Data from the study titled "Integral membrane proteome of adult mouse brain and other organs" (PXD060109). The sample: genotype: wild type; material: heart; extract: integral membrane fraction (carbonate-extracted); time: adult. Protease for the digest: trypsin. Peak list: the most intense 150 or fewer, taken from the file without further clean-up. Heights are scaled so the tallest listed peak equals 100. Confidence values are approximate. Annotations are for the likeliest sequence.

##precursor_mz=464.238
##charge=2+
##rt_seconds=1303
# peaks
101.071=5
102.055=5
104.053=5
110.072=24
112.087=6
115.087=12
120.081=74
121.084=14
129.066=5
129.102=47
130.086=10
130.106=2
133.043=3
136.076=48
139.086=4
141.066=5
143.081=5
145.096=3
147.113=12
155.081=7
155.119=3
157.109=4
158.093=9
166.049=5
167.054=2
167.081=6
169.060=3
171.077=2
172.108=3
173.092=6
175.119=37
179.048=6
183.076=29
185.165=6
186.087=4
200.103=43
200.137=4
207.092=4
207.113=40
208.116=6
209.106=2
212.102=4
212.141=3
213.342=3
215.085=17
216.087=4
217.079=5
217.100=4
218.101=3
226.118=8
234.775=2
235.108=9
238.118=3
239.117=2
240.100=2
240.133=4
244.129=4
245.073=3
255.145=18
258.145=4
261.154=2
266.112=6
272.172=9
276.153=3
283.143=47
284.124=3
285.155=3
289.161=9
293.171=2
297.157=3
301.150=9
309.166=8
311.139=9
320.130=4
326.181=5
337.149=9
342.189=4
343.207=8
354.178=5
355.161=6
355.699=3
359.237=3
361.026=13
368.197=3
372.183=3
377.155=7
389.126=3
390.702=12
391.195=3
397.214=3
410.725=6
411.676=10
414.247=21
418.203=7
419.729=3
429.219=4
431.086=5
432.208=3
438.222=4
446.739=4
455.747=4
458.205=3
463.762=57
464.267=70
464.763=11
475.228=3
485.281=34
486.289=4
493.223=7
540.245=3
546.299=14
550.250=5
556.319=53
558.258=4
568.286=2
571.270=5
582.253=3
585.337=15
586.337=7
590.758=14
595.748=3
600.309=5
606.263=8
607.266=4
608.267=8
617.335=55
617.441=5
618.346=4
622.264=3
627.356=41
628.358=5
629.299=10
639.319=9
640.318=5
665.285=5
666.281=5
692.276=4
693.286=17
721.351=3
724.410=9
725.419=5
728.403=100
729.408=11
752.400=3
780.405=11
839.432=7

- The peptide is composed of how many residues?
  The peptide has 7 residues.

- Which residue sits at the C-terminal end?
  The residue is arginine (R).

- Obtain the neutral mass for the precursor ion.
  926.461 Da, calculated as (m/z − 1.00728) × 2.

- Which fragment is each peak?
  immonium E at 102.055; immonium R-NH3 at 112.087; immonium F at 120.081; immonium F isotope at 121.084; immonium Y at 136.076; y1-H2O at 157.109; y1-NH3 at 158.093; y1 at 175.119; a2 at 283.143; y2 at 289.161; b2 at 311.139; a3 at 354.178; y6++ at 390.702; y3 at 418.203; y4 at 546.299; y5-NH3 at 600.309; y5 at 617.335; y6 at 780.405

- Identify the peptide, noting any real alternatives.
  FYAKENR 0.99

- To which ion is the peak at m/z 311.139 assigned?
  m/z: 311.139 | Ion: b2 | Description: the first 2 residues (FY), charge 1+